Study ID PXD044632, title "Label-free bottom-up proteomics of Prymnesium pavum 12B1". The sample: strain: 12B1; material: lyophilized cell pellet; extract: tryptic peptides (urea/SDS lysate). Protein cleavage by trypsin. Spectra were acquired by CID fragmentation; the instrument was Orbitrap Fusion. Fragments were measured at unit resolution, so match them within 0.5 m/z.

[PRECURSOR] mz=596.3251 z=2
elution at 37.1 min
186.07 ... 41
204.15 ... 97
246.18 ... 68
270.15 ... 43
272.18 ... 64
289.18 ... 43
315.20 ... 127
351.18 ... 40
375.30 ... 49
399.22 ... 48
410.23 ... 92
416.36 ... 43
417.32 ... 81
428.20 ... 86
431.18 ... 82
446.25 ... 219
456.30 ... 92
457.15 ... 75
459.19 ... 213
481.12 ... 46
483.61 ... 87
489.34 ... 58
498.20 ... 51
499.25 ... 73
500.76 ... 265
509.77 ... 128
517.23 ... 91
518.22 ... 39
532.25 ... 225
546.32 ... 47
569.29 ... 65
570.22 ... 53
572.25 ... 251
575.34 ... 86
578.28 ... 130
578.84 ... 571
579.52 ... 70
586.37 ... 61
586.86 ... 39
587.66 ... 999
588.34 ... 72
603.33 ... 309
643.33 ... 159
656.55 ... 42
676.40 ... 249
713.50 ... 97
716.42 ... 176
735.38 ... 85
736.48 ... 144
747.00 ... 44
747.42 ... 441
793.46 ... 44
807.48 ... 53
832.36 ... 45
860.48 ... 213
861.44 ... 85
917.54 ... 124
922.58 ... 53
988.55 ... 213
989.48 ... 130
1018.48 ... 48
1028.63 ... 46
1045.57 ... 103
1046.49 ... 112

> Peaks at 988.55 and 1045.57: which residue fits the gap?
The gap is 57.02, which matches glycine (G), residue mass 57.02.

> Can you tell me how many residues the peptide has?
Residues: 11.

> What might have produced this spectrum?
RIEVASGFQGK [confident, 99%]

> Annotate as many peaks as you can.
m/z 204.15: y2
m/z 793.46: y8
m/z 922.58: y9
m/z 270.15: b2
m/z 399.22: b3
m/z 498.20: b4
m/z 569.29: b5
m/z 713.50: b7
m/z 860.48: b8
m/z 988.55: b9
m/z 1045.57: b10
m/z 186.07: y2-H2O
m/z 315.20: y3-NH3
m/z 676.40: y7-H2O
m/z 1018.48: y10-NH3
m/z 1028.63: b10-NH3
m/z 587.66: precursor-H2O 2+
m/z 861.44: b8 iso1
m/z 989.48: b9 iso1

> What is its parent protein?
YdbS-like PH domain-containing protein (AB1Y20_014949, A0AB34JZX6), residues 122 to 132.